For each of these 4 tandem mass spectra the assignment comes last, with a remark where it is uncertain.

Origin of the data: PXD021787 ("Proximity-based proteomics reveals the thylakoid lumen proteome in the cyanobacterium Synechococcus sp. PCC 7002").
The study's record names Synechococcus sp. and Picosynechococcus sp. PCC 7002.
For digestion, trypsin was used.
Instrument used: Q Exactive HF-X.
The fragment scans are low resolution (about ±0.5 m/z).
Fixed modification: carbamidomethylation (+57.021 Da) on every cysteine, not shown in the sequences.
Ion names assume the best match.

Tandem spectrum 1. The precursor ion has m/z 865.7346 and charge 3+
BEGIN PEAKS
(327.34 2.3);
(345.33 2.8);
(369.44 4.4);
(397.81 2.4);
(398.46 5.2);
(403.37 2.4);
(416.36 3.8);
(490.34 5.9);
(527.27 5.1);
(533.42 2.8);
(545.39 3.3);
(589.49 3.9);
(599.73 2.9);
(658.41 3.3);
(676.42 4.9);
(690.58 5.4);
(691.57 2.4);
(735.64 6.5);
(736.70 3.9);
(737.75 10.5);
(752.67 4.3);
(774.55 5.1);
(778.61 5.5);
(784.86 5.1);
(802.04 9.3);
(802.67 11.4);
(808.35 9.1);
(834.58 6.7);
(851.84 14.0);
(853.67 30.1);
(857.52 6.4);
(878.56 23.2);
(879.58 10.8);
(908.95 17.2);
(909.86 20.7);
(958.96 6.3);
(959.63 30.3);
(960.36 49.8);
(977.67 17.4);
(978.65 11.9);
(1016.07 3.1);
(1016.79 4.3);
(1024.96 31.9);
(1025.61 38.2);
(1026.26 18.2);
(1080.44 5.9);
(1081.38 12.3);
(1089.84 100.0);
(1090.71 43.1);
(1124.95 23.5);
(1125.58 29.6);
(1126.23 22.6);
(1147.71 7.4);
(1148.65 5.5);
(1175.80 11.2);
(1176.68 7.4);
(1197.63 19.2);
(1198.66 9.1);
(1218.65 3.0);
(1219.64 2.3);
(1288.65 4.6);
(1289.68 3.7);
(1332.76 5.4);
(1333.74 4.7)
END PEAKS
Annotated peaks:
857.52	y7+
737.75	y13++
802.04	y14++ +E
851.84	y15++ +V
908.95	y16++ +D
959.63	y17++ +T
1024.96	y18++ +M
1089.84	y19++ +E
1124.95	y20++ +A
1175.80	y21++ +T
345.33	b4+
416.36	b5+ +A
545.39	b6+ +E
676.42	b7+ +M
589.49	b12++
527.27	b6-H2O+
Leading candidate: GDATAEMTDVEGFAVLEPLHDGYR selected as M+2
Posterior probability: 0.90
Backbone bonds with an ion: 11 of 23
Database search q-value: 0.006
Protein: Catalase-peroxidase (katG, B1XK45)
Residues: 558-581
Order not fixed by the main ion series: G1-A3, F13-E17, P18-R24

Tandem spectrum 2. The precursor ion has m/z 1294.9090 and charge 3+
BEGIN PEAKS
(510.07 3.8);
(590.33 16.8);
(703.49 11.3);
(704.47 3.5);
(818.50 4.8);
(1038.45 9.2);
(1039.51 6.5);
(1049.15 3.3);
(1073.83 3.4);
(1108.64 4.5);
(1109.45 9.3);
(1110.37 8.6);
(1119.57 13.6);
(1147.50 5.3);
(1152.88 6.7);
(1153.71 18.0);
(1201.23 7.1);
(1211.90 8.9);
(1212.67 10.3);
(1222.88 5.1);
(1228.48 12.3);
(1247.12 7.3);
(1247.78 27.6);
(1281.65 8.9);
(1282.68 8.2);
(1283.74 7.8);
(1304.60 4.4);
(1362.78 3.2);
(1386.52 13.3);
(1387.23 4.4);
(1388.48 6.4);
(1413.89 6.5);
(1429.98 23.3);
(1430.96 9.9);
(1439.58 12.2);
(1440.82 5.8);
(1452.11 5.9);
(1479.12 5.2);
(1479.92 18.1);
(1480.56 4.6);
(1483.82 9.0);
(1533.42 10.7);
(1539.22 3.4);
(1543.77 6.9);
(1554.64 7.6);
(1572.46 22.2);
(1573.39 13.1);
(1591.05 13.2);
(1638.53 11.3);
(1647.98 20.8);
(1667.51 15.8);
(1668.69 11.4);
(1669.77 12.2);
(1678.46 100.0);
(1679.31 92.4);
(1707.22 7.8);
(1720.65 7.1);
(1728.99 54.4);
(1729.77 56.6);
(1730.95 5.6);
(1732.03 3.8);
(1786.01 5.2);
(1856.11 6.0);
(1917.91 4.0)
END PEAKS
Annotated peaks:
590.33	y5+
703.49	y6+ +L
818.50	y7+ +D
1038.45	y9+ +GY
1109.45	y10+ +A
1281.65	y12+ +GD
1439.58	y14+ +SA
1554.64	y15+ +D
1667.51	y16+ +L
1211.90	y22++
1247.12	y23++ +A
1304.60	y24++ +D
1386.52	y25++ +Y
1429.98	y26++ +S
1479.12	y27++ +V
1543.77	y28++ +E
1572.46	y29++ +G
1678.46	y31++ +PD
1728.99	y32++ +T
1108.64	b20++
1222.88	b22++ +LD
1533.42	b29++
1591.05	b30++ +D
1638.53	b31-H2O++
1362.78	a13+
704.47	y6+ M+1
1039.51	y9+ M+1
1282.68	y12+ M+1
1668.69	y16+ M+1
Leading candidate: VTLITPDGEVSYDAPDDEYILDSAGDAGYDLPASCR with a sodium ion in place of a proton (+21.982 Da) (unlocalised)
Posterior probability: 0.90
Protein: Ferredoxin-1 (petF, P31965)
Residues: 6-41

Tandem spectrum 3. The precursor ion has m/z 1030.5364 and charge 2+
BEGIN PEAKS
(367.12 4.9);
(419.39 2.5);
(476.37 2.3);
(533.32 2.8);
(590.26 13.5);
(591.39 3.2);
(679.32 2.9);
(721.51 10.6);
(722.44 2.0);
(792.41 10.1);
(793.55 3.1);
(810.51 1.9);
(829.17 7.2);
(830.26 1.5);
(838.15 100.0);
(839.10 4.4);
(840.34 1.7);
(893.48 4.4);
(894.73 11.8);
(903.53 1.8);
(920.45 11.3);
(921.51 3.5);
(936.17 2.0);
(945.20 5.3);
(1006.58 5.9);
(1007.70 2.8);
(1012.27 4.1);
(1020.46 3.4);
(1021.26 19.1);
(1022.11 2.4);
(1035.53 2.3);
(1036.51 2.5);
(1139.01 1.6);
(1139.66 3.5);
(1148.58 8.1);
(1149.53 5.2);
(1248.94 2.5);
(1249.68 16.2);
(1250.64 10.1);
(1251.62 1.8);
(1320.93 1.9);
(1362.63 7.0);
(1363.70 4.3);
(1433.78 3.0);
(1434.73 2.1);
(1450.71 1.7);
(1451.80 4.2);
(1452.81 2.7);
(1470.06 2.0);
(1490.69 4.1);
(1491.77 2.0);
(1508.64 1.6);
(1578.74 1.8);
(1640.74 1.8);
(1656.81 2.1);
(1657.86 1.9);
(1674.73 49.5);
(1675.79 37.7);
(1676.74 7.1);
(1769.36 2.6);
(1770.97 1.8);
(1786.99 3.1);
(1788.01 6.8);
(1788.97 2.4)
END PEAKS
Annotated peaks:
419.39	y3+ +FPR
476.37	y4+ +G
533.32	y5+ +G
590.26	y6+ +G
721.51	y7+ +M
792.41	y8+ +A
920.45	y9+ +Q
1035.53	y10+ +D
1148.58	y11+ +L
1362.63	y13+ +LT
1433.78	y14+ +A
1490.69	y15+ +G
1674.73	y17+ +PS
838.15	y17++
894.73	y18++ +I
945.20	y19++ +T
810.51	b9+
1139.66	b12+ +TLD
1656.81	y17-H2O+
367.12	b4-H2O+
679.32	b8-H2O+
893.48	b10-H2O+
1006.58	b11-H2O+
1451.80	b15-H2O+
1249.68	y12+ or b13-H2O+
1021.26	precursor-H2O++
591.39	y6+ M+1
722.44	y7+ M+1
793.55	y8+ M+1
921.51	y9+ M+1
1007.70	b11-H2O+ M+1
1149.53	y11+ M+1
1363.70	y13+ M+1
1434.73	y14+ M+1
1491.77	y15+ M+1
1675.79	y17+ M+1
Leading candidate: VATIPSGALTLDQAMGGGFPR selected as M+1
Posterior probability: 0.99
Backbone bonds with an ion: 16 of 20
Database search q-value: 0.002
Protein: Protein RecA (recA, P14582)
Residues: 41-61
Order not fixed by the main ion series: V1-A2, P5-S6, F19-R21

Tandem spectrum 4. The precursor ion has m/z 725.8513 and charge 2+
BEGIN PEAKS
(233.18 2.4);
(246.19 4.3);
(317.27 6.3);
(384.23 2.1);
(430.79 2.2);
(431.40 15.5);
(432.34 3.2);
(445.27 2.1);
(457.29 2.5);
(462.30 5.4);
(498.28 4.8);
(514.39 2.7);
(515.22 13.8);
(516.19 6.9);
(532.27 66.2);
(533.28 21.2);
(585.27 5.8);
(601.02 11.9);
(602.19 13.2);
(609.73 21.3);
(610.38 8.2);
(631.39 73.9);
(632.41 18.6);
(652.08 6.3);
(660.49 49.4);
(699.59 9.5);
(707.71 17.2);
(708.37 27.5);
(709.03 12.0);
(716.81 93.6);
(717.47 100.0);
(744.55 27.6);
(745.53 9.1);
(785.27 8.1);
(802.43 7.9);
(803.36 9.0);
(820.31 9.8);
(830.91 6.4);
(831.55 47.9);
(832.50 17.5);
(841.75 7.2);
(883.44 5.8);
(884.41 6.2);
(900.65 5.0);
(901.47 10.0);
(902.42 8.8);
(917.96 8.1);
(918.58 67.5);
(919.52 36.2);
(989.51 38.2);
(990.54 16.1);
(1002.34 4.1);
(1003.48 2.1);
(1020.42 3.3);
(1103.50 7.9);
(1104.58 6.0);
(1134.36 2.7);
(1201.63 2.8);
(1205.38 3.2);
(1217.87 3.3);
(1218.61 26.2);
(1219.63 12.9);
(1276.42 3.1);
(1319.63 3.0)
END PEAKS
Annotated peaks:
246.19	y2+ +AR
317.27	y3+ +A
431.40	y4+ +N
532.27	y5+ +T
631.39	y6+ +V
744.55	y7+ +I
831.55	y8+ +S
918.58	y9+ +S
989.51	y10+ +A
1218.61	y12+ +NN[Deamidated]
1319.63	y13+ +T
660.49	y13++
233.18	b2+ +MT
462.30	b4+ +NN[Deamidated]
533.28	b5+ +A
820.31	b8+ +SSI
1020.42	b10+ +VT
514.39	y5-H2O+
900.65	y9-H2O+
1201.63	y12-NH3+
601.02	y12-H2O++
445.27	b4-NH3+
515.22	b5-H2O+
602.19	b6-H2O+
802.43	b8-H2O+
803.36	b8-NH3+
901.47	b9-H2O+
716.81	precursor-H2O++
432.34	y4+ M+1
632.41	y6+ M+1
745.53	y7+ M+1
832.50	y8+ M+1
990.54	y10+ M+1
1219.63	y12+ M+1
Leading candidate: MTNN[Deamidated]ASSIVTNAAR
Posterior probability: 0.60
Competing matches: MTN[Deamidated]NASSIVTNAAR (0.40)
Positional isomers that this scan does not fully resolve.
Protein: C-phycocyanin subunit beta (cpcB, P03944)
Residues: 44-57